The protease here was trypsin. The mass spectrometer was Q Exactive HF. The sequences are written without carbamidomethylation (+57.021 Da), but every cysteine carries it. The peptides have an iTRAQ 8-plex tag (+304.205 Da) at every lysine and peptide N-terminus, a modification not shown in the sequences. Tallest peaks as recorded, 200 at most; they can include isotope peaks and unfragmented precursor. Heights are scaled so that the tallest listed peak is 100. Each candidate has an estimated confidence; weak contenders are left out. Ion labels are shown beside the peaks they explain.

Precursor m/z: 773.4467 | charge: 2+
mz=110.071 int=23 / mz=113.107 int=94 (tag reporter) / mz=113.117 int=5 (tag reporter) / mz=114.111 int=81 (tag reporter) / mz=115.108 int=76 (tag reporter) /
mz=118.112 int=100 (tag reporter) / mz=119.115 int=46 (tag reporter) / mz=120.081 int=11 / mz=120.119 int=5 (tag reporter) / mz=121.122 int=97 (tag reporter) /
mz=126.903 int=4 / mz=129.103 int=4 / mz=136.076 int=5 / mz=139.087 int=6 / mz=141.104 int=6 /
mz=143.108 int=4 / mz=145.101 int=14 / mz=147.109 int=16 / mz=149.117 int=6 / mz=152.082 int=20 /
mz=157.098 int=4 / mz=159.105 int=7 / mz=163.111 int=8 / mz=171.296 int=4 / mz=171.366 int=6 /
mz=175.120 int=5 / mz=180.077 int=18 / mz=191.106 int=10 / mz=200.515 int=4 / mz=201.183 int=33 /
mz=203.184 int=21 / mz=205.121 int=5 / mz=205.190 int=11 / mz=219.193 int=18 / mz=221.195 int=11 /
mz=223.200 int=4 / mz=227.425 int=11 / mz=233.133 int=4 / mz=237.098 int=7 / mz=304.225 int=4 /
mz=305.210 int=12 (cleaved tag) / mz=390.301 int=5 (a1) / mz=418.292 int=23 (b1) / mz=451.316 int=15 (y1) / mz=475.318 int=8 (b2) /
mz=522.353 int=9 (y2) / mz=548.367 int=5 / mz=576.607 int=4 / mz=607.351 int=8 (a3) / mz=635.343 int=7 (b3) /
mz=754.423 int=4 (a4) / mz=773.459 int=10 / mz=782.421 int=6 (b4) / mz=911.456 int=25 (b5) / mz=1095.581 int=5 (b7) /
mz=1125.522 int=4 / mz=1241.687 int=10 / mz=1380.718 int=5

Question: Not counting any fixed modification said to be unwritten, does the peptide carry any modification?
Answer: No, none.

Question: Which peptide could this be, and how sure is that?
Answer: LGCFEIAK
Confidence in the match: 99%